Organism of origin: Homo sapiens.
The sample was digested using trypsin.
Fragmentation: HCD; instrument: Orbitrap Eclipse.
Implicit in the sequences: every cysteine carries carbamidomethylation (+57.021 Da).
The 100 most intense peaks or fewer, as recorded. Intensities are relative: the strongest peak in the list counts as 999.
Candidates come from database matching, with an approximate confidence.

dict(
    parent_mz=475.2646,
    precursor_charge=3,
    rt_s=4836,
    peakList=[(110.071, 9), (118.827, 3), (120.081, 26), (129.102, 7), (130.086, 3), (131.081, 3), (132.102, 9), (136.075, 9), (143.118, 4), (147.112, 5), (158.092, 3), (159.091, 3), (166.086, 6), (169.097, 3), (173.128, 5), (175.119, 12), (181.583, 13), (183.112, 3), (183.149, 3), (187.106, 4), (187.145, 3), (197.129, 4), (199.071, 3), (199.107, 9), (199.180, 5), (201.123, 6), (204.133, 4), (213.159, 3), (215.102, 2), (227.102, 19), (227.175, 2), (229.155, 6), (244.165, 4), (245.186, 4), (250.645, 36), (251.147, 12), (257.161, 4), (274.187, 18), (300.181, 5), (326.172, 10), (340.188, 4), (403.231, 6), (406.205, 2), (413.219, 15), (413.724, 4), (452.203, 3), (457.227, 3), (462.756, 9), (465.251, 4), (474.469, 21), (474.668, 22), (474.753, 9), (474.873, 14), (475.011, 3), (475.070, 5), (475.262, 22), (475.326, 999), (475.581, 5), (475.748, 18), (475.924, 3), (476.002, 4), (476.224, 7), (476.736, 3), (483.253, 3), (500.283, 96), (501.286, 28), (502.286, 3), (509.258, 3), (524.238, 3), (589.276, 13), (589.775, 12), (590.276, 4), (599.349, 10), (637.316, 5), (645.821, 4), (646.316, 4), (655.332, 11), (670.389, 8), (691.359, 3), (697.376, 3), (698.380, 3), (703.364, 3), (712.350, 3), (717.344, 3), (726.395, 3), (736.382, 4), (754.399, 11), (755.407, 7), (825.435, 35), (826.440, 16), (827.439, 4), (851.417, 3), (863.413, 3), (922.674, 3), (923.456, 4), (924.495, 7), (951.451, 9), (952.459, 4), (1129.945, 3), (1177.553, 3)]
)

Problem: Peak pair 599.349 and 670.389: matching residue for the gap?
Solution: The observed gap, 71.040, agrees with the residue mass of alanine (A), 71.037.

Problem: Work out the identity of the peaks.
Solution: 175.119 y1 +R | 274.187 y2 +V | 403.231 y3 +E | 500.283 y4 +P | 250.645 y4 2+ | 599.349 y5 +V | 300.181 y5 2+ | 670.389 y6 +A | 340.188 b3 +LPE | 655.332 b6 +VSE | 754.399 b7 +V | 825.435 b8 +A | 924.495 b9 +V | 158.092 y1-NH3 | 257.161 y2-NH3 | 483.253 y4-NH3 | 637.316 b6-H2O | 736.382 b7-H2O | 183.149 a2 | 475.262 parent 3+ | 169.097 int(VS-H2O) | 187.106 int(VS) | 197.129 int(VP) | 199.107 int(PE-CO) | 227.102 int(PE) | 326.172 int(PEV) | 251.147 y4 2+ iso1 | 501.286 y4 iso1 | 502.286 y4 iso2 | 755.407 b7 iso1 | 826.440 b8 iso1 | 827.439 b8 iso2

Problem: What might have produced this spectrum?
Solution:
- LPEVSEVAVPEVR: 0.99

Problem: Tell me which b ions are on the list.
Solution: b3, b6, b7, b8 and b9.